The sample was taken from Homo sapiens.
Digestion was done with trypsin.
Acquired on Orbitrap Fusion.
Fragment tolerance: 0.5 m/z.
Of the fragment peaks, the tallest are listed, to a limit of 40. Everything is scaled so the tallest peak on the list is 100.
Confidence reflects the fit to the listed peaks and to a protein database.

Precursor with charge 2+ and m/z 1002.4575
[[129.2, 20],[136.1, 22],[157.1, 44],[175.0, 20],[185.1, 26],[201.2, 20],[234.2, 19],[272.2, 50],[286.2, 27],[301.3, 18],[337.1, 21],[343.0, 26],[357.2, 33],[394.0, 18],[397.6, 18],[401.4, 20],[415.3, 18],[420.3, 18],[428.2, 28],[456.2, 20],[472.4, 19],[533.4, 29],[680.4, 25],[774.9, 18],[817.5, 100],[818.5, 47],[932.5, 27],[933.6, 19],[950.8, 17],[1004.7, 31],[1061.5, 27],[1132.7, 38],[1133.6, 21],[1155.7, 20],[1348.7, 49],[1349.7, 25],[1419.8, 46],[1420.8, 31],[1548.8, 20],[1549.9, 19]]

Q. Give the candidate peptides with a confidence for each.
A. ALGDVEASEAEDHFFNPR (99%)

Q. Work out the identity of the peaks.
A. {"817.5": "y6", "272.2": "y2", "1348.7": "y11", "818.5": "y6 M+1", "1419.8": "y12", "157.1": "a2 or y1-H2O", "1132.7": "y9", "357.2": "b4", "1420.8": "y12 M+1", "533.4": "y4", "428.2": "a5", "932.5": "y7", "1061.5": "y8", "185.1": "b2", "1349.7": "y11 M+1", "680.4": "y5", "1133.6": "y9 M+1", "456.2": "b5", "175.0": "y1", "1548.8": "y13", "933.6": "y7 M+1", "1549.9": "y13 M+1", "774.9": "y13^2"}

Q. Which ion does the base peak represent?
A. It is y6 at m/z 817.5: the last 6 residues (HFFNPR), charge 1+.

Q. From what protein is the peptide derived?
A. WD repeat-containing protein 62 (WDR62, O43379), residues 1074 to 1091.

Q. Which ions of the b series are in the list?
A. b2, b4 and b5.